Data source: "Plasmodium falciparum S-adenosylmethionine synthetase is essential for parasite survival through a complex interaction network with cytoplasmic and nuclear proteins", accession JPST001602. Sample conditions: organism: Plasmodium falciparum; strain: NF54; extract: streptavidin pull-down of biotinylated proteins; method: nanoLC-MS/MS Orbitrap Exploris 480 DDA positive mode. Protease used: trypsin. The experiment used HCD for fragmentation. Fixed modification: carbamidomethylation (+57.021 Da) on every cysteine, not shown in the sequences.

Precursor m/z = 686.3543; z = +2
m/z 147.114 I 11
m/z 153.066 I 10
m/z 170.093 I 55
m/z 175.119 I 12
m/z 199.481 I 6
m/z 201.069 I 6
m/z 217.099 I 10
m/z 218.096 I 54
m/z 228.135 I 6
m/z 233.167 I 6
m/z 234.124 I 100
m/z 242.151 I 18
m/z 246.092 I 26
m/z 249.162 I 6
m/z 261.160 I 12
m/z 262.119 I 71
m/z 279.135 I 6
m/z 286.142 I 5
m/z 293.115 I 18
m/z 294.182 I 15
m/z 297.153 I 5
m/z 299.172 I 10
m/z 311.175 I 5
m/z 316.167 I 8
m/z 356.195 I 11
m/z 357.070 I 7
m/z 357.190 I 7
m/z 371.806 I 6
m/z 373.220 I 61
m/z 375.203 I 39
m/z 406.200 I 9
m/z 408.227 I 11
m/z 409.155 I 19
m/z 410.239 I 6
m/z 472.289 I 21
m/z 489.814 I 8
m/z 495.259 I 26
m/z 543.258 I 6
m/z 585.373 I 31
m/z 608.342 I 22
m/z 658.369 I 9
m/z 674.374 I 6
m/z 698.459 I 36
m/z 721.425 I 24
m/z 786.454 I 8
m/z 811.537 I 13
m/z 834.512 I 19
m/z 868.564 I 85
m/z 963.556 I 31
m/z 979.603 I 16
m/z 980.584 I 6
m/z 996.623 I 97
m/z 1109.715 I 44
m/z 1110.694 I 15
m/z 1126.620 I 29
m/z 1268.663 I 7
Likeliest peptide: NMYEILLSNFK
Est. probability: 99%
Mods: none
Mass error: +2.6 ppm
Matched intensity: 24%
Backbone bonds with an ion: 9 of 10
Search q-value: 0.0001
Precursor neutral mass: 1370.694 Da
Fragment ions: y1 = 147.114, y2 = 294.182, y3 = 408.227, y4 = 495.259, y5 = 608.342, y6 = 721.425, y7 = 834.512, y8 = 963.556, y9 = 1126.620, b2 = 246.092, b3 = 409.155, a2 = 218.096, internal YEI = 406.200
Another precursor seems to contribute: NFIQGLILVPTR [z=2] - y1 = 175.119, b2 = 262.119, y3 = 373.220, b3 = 375.203, y4 = 472.289, y5 = 585.373, y6 = 698.459, b7 = 786.454, y8 = 868.564, y9 = 996.623, y10 = 1109.715